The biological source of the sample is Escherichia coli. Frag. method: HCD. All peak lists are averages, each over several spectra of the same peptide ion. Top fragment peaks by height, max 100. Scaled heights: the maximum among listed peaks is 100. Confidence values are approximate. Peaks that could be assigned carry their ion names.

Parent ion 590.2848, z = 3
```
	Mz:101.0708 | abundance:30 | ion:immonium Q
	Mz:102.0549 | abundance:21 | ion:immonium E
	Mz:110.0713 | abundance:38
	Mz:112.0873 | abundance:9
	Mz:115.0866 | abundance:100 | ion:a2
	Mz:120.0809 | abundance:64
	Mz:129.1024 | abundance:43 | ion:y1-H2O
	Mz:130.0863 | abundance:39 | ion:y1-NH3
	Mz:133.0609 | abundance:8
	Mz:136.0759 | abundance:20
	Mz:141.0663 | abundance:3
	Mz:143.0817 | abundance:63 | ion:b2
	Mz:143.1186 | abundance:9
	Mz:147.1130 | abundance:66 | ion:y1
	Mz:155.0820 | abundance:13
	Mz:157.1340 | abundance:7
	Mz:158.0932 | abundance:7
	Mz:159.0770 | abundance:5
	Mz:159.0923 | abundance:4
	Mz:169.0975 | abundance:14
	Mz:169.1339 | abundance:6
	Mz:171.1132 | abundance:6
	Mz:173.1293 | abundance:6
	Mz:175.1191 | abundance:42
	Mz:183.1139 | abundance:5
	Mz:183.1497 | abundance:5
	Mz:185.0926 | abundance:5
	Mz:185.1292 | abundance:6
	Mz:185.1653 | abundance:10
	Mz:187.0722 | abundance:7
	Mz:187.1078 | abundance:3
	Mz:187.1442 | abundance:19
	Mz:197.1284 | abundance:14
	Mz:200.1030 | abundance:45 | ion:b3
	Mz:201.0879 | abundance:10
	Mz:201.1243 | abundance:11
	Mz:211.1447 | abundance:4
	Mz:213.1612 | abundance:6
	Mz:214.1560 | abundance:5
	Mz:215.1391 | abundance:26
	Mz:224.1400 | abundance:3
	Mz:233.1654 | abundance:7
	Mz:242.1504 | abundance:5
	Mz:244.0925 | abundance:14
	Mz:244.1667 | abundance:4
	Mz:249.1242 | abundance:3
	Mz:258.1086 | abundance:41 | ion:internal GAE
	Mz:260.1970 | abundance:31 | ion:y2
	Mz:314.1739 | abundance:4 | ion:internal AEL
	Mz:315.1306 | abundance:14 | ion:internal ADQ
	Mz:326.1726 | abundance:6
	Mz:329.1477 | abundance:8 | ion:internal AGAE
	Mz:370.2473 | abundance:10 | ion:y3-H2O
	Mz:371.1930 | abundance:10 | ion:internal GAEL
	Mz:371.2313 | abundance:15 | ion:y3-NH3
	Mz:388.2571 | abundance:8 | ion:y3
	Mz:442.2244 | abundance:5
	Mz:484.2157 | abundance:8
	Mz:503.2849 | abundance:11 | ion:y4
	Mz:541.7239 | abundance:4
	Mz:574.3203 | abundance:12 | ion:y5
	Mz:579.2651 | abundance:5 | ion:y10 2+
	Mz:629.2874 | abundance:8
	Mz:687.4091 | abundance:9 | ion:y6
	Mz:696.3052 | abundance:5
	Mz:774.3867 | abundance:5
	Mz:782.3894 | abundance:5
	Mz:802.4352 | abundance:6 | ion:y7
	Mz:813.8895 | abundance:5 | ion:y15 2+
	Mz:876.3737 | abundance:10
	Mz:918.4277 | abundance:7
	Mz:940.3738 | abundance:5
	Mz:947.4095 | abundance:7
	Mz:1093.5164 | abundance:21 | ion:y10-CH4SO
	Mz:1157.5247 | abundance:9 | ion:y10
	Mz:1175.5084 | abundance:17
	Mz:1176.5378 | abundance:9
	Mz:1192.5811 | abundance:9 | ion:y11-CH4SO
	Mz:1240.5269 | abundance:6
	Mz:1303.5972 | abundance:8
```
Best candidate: AAGAELVGM(+15.99)EDLADQIK, carrying a sodium ion in place of a proton (+21.982 Da) at an undetermined site 99%
Protein: Large ribosomal subunit protein uL1 (rplA, P0A7L0) | Position in protein: 89-105